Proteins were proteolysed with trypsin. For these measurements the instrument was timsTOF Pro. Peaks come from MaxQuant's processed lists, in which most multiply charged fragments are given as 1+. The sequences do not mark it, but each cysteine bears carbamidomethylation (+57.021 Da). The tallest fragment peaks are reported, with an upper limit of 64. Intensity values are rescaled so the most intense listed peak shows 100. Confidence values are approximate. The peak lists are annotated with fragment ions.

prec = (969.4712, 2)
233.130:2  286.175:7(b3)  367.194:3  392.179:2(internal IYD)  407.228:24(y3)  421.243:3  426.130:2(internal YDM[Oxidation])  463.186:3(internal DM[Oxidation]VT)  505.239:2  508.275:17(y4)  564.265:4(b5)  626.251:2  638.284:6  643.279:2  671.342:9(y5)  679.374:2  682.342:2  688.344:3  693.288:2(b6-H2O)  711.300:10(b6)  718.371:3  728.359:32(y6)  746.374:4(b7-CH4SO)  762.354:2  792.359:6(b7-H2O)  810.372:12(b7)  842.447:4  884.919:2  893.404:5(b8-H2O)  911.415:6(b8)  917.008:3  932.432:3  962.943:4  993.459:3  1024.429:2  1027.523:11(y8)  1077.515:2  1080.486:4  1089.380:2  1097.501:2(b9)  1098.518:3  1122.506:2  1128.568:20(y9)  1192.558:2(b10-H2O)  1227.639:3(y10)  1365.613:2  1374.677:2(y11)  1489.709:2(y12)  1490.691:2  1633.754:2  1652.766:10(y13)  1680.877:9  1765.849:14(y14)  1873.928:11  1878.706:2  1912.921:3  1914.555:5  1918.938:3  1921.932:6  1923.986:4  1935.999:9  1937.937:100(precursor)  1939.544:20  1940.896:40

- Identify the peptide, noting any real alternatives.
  {"TAIYDM[Oxidation]VTWLGYTPYK": "high, 99%"}

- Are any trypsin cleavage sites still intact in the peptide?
  There are none.